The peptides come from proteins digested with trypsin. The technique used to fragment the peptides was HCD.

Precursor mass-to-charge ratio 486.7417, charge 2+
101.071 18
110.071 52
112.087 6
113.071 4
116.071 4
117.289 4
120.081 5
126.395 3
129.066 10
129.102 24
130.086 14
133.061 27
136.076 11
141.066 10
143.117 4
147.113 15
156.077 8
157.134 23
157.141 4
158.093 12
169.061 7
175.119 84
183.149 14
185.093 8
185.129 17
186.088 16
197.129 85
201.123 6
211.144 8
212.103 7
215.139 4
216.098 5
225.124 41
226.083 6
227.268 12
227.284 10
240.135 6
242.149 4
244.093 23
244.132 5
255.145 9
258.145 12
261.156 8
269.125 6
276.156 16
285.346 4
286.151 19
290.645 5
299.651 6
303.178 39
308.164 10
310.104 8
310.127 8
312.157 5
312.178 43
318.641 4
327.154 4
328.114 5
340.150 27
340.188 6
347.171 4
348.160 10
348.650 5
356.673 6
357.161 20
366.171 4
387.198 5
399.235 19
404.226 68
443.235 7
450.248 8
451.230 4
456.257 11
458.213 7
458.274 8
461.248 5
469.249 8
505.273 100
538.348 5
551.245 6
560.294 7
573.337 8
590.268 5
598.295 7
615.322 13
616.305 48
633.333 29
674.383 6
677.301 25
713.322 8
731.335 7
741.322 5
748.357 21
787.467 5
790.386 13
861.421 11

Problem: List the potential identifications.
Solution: (pyro)-QLDQTTQR, secure, 99%

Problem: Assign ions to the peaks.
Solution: 101.071 = immonium Q; 112.087 = immonium R-NH3; 158.093 = y1-NH3; 175.119 = y1; 197.129 = a2; 216.098 = internal-DQ-CO; 225.124 = b2; 244.093 = internal-DQ; 286.151 = y2-NH3; 303.178 = y2; 308.164 = y5-H2O^2; 312.157 = a3; 340.150 = b3; 366.171 = y6-NH3^2; 387.198 = y3-NH3; 404.226 = y3; 505.273 = y4; 551.245 = b5-H2O; 615.322 = y5-H2O; 616.305 = y5-NH3; 633.333 = y5; 731.335 = y6-NH3; 748.357 = y6

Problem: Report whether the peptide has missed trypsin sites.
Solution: No missed cleavages.